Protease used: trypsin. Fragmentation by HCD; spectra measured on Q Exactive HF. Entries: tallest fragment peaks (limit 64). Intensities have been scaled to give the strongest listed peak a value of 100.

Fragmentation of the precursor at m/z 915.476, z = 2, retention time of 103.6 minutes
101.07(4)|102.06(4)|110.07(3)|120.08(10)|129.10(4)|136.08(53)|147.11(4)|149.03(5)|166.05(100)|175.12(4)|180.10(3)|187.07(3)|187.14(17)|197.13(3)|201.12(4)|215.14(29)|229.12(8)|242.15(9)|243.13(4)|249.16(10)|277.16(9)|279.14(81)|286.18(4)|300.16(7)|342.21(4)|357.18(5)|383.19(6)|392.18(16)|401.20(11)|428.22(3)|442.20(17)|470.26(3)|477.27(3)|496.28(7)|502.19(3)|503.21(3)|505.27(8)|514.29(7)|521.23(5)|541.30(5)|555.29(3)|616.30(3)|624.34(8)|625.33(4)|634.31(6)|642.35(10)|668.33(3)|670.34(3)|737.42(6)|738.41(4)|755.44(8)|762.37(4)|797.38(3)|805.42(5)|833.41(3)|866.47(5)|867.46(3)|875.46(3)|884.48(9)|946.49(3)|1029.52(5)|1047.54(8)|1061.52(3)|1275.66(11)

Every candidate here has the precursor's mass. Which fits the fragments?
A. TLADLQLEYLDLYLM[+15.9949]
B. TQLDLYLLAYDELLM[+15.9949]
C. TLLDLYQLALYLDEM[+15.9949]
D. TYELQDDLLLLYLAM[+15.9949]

TLADLQLEYLDLYLM[+15.9949], listed as A. Matched b and y ions stand at 13 for A, 2 for B, 2 for C and 1 for D.

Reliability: 99%
Explained peaks:
- 101.07: immonium Q
- 102.06: immonium E
- 136.08: immonium Y
- 166.05: y1
- 187.07: int AD
- 187.14: a2
- 197.13: b2-H2O
- 201.12: int DL-CO
- 215.14: b2
- 229.12: int DL
- 242.15: int LQ
- 243.13: int LE
- 249.16: int YL-CO
- 277.16: int YL
- 279.14: y2
- 286.18: b3
- 300.16: int LAD
- 342.21: int LDL
- 357.18: int DLQ
- 383.19: b4-H2O
- 392.18: int YLD
- 401.20: b4
- 428.22: int ADLQ
- 442.20: y3
- 470.26: int DLQL
- 496.28: b5-H2O
- 505.27: int YLDL
- 514.29: b5
- 521.23: int EYLD
- 555.29: y4
- 624.34: b6-H2O
- 625.33: b6-NH3
- 642.35: b6
- 737.42: b7-H2O
- 738.41: b7-NH3
- 755.44: b7
- 866.47: b8-H2O
- 867.46: b8-NH3
- 884.48: b8
- 1029.52: b9-H2O
- 1047.54: b9
- 1275.66: b11